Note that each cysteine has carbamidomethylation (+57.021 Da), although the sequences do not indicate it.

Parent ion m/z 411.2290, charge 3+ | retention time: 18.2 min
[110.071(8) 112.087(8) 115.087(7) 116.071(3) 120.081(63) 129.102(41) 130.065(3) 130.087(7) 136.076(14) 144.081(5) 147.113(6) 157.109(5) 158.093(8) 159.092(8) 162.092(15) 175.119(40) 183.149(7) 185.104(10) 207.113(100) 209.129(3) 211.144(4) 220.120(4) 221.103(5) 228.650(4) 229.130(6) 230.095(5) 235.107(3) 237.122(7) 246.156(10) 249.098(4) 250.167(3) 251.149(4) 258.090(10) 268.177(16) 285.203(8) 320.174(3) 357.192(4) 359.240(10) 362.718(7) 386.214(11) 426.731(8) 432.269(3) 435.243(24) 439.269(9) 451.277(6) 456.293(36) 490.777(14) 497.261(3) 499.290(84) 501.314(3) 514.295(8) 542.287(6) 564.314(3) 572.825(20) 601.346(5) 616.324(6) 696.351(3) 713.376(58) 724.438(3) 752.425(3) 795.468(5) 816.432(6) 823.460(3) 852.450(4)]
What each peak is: 175.119 = y1 +R, 246.156 = y2 +A, 359.240 = y3 +L, 456.293 = y4 +P, 228.650 = y4(2+), 616.324 = y5 +C, 713.376 = y6 +P, 357.192 = y6(2+), 435.243 = y7(2+) +R, 499.290 = y8(2+) +K, 572.825 = y9(2+) +F, 235.107 = b2 +SF, 157.109 = y1-H2O, 158.093 = y1-NH3, 229.130 = y2-NH3, 439.269 = y4-NH3, 696.351 = y6-NH3, 852.450 = y7-NH3, 426.731 = y7-NH3(2+), 490.777 = y8-NH3(2+), 564.314 = y9-NH3(2+), 251.149 = b4-H2O(2+), 207.113 = a2, 183.149 = internal PL-CO, 211.144 = internal PL, 230.095 = internal PC-CO, 258.090 = internal PC, 285.203 = internal KR, 432.269 = internal FKR, 542.287 = internal KRPC, 112.087 = R-NH3 immonium, 120.081 = F immonium
Likeliest peptide: SFKRPCPLAR
Assignment confidence: 99%
Modified residues: only the fixed ones; Elemental formula: C54H90N18O13S; Mass error: -0.3 ppm; Backbone bonds with an ion: 9 of 9; Order taken from the database: none

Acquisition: Experimental condition: run type: standard. Peptides were fragmented with HCD. These are synthetic peptides, not a digest.